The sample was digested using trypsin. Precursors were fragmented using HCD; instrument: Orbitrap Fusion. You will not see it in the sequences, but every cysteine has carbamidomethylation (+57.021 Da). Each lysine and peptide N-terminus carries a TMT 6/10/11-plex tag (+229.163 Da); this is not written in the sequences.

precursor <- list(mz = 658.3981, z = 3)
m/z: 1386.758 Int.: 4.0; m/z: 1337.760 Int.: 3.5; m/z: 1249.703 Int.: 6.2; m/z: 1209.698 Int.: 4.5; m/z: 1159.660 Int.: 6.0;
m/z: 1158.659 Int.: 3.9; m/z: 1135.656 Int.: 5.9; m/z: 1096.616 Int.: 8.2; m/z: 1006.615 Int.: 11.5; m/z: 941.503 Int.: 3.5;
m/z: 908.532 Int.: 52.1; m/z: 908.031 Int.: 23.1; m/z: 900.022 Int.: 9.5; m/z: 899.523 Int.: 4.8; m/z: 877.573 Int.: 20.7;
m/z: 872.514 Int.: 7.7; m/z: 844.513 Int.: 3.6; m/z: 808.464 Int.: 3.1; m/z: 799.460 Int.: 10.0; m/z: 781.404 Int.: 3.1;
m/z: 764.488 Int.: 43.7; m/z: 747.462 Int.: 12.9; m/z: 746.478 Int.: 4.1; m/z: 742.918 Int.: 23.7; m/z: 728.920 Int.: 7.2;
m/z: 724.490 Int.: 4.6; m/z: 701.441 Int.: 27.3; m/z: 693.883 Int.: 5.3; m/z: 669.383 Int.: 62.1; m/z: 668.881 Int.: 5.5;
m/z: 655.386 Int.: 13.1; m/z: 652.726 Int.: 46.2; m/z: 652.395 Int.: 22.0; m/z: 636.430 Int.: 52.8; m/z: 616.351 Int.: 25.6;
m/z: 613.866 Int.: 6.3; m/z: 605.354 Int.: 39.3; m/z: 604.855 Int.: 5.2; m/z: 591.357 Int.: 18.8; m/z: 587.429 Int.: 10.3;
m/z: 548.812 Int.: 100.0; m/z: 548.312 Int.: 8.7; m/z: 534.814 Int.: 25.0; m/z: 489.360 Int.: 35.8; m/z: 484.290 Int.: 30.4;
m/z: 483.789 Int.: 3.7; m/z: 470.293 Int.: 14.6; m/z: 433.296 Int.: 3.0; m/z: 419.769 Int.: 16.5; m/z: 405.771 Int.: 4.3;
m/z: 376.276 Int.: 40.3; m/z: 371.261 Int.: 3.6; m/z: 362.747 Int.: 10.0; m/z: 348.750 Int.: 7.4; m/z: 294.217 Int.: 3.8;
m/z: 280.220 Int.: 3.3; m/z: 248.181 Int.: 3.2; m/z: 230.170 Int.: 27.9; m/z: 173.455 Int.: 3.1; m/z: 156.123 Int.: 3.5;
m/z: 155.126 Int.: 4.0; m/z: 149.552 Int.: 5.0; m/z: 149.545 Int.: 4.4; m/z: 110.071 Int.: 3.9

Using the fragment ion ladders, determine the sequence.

Precursor record: m/z 658.3981 | charge 3+ | neutral mass 1972.172 Da.

The y ladder begins at 19.018 (water plus a proton) and is read from the C-terminus:
y1 376.276: +357.258 = K(+229.16)
y2 489.360: +113.084 = L/I
y3 636.430: +147.070 = F
y4 764.488: +128.058 = Q
y5 877.573: +113.085 = L/I
y6 1006.615: +129.042 = E
y7 1135.656: +129.041 = E
y8 1249.703: +114.047 = N
y9 1386.758: +137.055 = H
The whole peptide (MH+) lies 586.42 above the last y ion, matching K(+229.16) with the terminal +229.16

b ladder (N-terminus first), start = proton (1.007):
b1 587.429: +586.422 = K(+229.16) with the terminal +229.16
b2 724.490: +137.061 = H
b 1096.616: +372.126 = an unassigned stretch
b 1209.698: +113.082 = L/I
b 1337.760: +128.062 = Q
Last b -> MH+ - H2O (whole peptide): 617.41 = an unassigned stretch

This spectrum was matched to KHNEEIQFLK, which has a computed mass of 1972.171 Da. Caveat: nothing in these steps tells L from I.

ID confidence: 0.99
Fragment ions: 376.276 (y1), 489.360 (y2), 636.430 (y3), 764.488 (y4), 877.573 (y5), 1006.615 (y6), 1135.656 (y7), 1249.703 (y8), 1386.758 (y9), 693.883 (y9²⁺), 587.429 (b1), 294.217 (b1²⁺), 724.490 (b2), 362.747 (b2²⁺), 419.769 (b3²⁺), 484.290 (b4²⁺), 1096.616 (b5), 548.812 (b5²⁺), 1209.698 (b6), 605.354 (b6²⁺), 1337.760 (b7), 669.383 (b7²⁺), 742.918 (b8²⁺), 799.460 (b9²⁺), 746.478 (y4-H2O), 747.462 (y4-NH3), 616.351 (y8-H2O²⁺), 652.395 (precursor-H2O³⁺), 652.726 (precursor-NH3³⁺), 110.071 (H immonium), 230.170 (intact tag)